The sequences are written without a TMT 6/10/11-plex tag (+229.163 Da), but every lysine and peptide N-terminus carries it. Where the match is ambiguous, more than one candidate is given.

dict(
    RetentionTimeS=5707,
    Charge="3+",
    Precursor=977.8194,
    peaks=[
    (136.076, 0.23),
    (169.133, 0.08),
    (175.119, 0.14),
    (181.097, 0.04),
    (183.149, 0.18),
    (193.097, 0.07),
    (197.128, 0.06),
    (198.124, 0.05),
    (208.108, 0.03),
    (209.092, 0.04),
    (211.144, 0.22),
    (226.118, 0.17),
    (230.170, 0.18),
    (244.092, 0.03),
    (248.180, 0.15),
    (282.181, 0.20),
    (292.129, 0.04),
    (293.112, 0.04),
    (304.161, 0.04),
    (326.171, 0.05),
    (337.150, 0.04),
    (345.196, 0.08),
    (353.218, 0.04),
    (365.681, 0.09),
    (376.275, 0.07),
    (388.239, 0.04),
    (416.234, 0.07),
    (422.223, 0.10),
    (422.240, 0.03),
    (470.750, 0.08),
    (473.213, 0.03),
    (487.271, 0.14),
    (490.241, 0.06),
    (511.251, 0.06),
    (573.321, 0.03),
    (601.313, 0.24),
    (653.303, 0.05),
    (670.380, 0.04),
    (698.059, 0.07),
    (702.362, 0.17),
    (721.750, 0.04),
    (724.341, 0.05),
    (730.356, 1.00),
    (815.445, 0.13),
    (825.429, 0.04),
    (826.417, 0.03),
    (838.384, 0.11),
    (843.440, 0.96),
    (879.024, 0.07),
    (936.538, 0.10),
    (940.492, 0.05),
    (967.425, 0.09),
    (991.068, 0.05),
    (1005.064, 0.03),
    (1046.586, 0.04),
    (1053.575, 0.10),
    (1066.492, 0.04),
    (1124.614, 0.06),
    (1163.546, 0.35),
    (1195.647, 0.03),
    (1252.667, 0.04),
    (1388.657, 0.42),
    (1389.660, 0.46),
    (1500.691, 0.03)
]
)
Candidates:
  DAANELPLAAGYQPQPVENAYWER [0.99]
Mods: only the fixed ones | Monoisotopic mass: 2930.4402 Da | Mass error: -1.3 ppm | Explained intensity: 85% | Backbone bonds with an ion: 21 of 23 | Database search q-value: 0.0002 | Protein: valine--tRNA ligase (ValRS-m, Q9VSR7) | Location: 32-55 | Taxon: Drosophila melanogaster | Precursor neutral mass: 2930.436 Da
Fragment annotation: 136.076 immonium Y, 169.133 internal-PV-CO, 175.119 y1, 183.149 internal-LP-CO, 197.128 internal-PV, 198.124 internal-QP-CO, 211.144 internal-LP, 226.118 internal-QP, 230.170 tag ion, 244.092 internal-NE, 282.181 internal-PLA, 292.129 internal-YQ, 304.161 y2, 326.171 internal-PVE, 345.196 b1, 353.218 internal-PLAA, 388.239 a2, 416.234 b2, 422.240 internal-PQPV, 473.213 y3-NH3, 487.271 b3, 490.241 y3, 511.251 internal-PVENA, 573.321 a4, 601.313 b4, 653.303 y4, 702.362 a5, 724.341 y5, 730.356 b5, 815.445 a6, 825.429 b6-H2O, 826.417 b6-NH3, 838.384 y6, 843.440 b6, 940.492 b7, 967.425 y7, 1053.575 b8, 1066.492 y8, 1124.614 b9, 1163.546 y9, 1195.647 b10, 1252.667 b11, 1388.657 y11, 1389.660 y11 isotope

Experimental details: Taxon: Drosophila melanogaster. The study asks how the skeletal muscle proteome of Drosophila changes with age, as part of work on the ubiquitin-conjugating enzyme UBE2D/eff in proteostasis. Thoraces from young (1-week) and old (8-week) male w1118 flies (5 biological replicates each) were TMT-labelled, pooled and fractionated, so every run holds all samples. The digest was prepared with trypsin. Spectra were recorded on Orbitrap Fusion using HCD fragmentation.